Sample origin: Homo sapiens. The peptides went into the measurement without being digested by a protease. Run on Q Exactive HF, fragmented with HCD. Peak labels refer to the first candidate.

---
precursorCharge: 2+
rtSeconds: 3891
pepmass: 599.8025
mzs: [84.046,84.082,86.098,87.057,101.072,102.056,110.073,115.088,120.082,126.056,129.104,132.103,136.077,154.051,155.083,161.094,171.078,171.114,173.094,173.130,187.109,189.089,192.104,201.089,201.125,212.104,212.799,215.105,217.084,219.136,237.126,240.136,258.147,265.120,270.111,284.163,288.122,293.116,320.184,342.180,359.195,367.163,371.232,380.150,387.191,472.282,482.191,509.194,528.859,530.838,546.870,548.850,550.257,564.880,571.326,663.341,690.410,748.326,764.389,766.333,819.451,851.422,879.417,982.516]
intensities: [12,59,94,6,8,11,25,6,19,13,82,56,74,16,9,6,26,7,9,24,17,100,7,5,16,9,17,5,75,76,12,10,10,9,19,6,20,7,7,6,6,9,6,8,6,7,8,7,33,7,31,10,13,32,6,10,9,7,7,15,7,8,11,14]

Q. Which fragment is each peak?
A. 132.10 (y1 +L), 219.14 (y2 +S), 320.18 (y3 +T), 690.41 (y6 +KEI), 819.45 (y7 +E), 982.52 (y8 +Y), 217.08 (b2 +SE), 380.15 (b3 +Y), 509.19 (b4 +E), 766.33 (b6 +KE), 879.42 (b7 +I), 201.13 (y2-H2O), 748.33 (b6-H2O), 189.09 (a2), 851.42 (a7), 240.14 (int. EK-H2O), 258.15 (int. EK), 265.12 (int. EY-CO), 293.12 (int. EY), 371.23 (int. KEI), 387.19 (int. EKE), 472.28 (int. KEIT), 550.26 (int. EYEK), 84.05 (imm(E-H2O)), 84.08 (imm(K-NH3)), 86.10 (imm(L/I)), 102.06 (imm(E)), 136.08 (imm(Y))

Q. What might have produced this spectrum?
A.
  SEYEKEITSL, confident, 99%

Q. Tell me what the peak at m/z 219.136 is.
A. m/z 219.136 is labelled y2, which refers to the last 2 residues (SL), charge 1+.

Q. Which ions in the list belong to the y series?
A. y1, y2, y3, y6, y7 and y8.

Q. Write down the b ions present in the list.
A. b2, b3, b4, b6 and b7.

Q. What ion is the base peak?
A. What appears at m/z 189.089 is a2, namely the first 2 residues (SE), charge 1+, minus CO.